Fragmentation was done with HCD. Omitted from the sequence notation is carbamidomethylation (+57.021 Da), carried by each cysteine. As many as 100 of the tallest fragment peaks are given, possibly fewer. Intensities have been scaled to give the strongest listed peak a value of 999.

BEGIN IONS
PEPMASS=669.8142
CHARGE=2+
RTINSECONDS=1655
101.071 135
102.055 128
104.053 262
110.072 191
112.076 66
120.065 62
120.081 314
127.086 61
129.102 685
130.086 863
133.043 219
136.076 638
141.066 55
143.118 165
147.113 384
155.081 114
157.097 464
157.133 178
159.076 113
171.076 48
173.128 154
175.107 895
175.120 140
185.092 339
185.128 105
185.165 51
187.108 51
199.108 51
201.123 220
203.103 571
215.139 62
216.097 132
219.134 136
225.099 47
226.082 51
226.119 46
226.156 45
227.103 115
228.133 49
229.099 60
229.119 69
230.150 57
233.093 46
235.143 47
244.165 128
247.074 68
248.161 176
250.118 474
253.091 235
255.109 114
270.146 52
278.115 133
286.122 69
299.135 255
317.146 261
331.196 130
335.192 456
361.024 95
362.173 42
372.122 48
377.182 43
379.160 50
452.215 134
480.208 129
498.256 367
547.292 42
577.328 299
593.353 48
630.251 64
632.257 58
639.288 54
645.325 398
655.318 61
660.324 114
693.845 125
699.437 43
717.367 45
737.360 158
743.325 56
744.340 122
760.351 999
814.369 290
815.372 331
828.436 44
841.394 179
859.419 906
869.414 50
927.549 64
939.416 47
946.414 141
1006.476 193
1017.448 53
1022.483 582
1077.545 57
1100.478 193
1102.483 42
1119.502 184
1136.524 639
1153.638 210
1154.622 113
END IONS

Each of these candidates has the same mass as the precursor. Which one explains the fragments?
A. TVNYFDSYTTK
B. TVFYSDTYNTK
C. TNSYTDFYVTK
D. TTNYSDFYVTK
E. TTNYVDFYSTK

E
Match counts for b and y ions: 3 for A, 4 for B, 3 for C, 8 for D and 12 for E.

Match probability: 0.99
What each peak is: 147.11: y1, 248.16: y2, 335.19: y3, 498.26: y4, 645.33: y5, 760.35: y6, 859.42: y7, 1022.48: y8, 1136.52: y9, 203.10: b2, 317.15: b3, 480.21: b4, 129.10: y1-H2O, 130.09: y1-NH3, 230.15: y2-H2O, 743.33: y6-NH3, 1119.50: y9-NH3, 185.09: b2-H2O, 299.14: b3-H2O, 175.11: a2, 452.22: a4, 216.10: internal TN, 250.12: internal NY-CO, 278.12: internal NY, 362.17: internal VDF, 377.18: internal NYV, 379.16: internal TNY, 120.08: immonium F, 136.08: immonium Y